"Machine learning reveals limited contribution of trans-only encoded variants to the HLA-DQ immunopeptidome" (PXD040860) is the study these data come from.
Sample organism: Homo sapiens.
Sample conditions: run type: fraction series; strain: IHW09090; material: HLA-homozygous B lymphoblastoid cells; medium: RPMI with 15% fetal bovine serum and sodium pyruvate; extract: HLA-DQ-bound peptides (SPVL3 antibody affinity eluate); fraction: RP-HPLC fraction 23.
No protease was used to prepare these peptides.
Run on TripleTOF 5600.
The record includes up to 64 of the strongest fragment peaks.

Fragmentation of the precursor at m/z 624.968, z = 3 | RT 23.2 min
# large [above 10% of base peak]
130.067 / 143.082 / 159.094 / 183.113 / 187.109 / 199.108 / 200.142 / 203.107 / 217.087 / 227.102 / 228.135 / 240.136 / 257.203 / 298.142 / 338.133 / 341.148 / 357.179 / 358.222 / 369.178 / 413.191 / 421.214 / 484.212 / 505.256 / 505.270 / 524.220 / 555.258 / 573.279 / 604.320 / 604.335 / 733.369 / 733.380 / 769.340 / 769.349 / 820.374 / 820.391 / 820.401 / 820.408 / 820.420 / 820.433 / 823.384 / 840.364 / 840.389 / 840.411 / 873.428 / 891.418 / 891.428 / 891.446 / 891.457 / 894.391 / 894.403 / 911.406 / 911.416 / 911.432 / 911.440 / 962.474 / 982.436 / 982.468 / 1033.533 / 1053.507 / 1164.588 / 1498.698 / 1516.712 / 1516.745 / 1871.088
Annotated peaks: 143.082 -> AA internal, 159.094 -> immonium W, 199.108 -> EP-CO internal, 200.142 -> a2+, 227.102 -> EP internal, 228.135 -> b2+, 357.179 -> b3+, 505.256 -> y4+, 555.258 -> PEWAA internal, 604.335 -> y5+, 733.369 -> y6+, 769.349 -> b6+, 820.408 -> y7+, 823.384 -> y15++, 840.389 -> b7+, 873.428 -> y8-H2O+, 891.446 -> y8+, 894.403 -> b8-NH3+, 911.432 -> b8+, 962.474 -> y9+, 982.468 -> b9+, 1033.533 -> y10+, 1053.507 -> b10+, 1498.698 -> y14-H2O+, 1516.712 -> y14+
Best hit: NLEPEWAAAASEVKEQT - 99%
Monoisotopic mass: 1871.8901 Da
Matched intensity: 46%
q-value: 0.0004
Protein match: Protein disulfide-isomerase A6 (PDIA6, Q15084)
Location: 195-211
Neutral mass: 1871.882 Da
Residues whose order the peaks leave open: N1-L2, P4-W6, K14-T17